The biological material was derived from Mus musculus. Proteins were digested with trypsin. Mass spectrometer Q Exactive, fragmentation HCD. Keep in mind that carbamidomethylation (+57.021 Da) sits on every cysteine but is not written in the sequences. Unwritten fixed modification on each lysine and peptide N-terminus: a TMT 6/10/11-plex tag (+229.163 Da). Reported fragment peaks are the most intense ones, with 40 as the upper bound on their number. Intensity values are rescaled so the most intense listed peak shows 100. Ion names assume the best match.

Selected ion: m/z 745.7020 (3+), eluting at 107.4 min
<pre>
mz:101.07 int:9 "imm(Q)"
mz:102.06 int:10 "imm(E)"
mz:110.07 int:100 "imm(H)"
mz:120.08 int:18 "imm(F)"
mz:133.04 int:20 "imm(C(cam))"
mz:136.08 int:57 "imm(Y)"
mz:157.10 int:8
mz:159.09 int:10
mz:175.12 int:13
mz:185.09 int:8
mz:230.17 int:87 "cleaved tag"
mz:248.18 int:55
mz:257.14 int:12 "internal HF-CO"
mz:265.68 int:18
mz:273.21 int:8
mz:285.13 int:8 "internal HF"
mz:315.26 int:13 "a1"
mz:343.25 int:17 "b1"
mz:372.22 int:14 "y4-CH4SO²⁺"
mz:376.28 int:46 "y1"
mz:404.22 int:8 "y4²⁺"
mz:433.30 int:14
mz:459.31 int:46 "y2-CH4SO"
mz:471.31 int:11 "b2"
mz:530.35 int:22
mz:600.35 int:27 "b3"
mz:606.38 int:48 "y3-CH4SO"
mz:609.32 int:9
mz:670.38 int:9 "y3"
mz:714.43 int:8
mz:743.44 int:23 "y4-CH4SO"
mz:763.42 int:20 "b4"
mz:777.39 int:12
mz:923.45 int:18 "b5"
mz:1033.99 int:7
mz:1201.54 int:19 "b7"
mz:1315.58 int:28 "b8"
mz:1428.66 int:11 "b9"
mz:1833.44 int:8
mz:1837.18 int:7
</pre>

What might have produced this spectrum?
IQEYCYDNIHFM[+15.9949]K
Estimated confidence: confident, 99%

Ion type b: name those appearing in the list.
b1, b2, b3, b4, b5, b7, b8 and b9.

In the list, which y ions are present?
y1, y3 and y4.

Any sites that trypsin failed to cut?
None present.

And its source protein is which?
eIF5-mimic protein 2 (Bzw1, Q9CQC6), residues 345 to 357.